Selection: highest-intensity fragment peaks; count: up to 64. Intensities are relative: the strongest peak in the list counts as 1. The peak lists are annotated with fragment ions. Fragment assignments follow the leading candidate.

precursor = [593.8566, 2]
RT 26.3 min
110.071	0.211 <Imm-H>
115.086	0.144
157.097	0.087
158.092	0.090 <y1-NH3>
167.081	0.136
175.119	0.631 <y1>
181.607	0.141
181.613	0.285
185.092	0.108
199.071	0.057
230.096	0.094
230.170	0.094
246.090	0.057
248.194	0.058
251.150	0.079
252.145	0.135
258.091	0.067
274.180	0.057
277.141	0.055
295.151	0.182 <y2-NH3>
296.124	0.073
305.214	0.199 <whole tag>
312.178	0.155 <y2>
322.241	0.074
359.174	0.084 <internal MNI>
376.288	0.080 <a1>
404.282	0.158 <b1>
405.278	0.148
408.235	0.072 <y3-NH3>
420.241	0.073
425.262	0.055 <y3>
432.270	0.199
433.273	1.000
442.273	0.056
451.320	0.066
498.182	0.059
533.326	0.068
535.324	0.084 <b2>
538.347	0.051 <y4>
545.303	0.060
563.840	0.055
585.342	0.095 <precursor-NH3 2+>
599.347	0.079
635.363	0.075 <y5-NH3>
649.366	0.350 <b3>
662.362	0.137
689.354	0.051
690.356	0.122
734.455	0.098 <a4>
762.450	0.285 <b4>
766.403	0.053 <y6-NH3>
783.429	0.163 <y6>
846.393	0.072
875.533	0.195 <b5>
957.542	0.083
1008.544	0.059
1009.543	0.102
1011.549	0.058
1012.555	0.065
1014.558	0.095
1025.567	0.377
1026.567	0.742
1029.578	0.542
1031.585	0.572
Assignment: [+304.2071]-VMNILHR - 99%
PTMs: a TMTpro tag on the N-terminus; Elemental formula: C46[13C]7H92N14[15N]2O12S; Error: +0.8 ppm; Intensity explained: 33%; Cleavages seen: 6 of 6; Organism: Homo sapiens; Order not fixed by the main ion series: none

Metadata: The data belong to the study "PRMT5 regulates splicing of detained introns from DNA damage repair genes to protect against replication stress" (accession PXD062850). The material is from Homo sapiens. The sample: material: Merkel cell carcinoma cells. The protein sample was treated with trypsin for digestion. The mass spectrometer used was Orbitrap Eclipse, with HCD as the fragmentation method.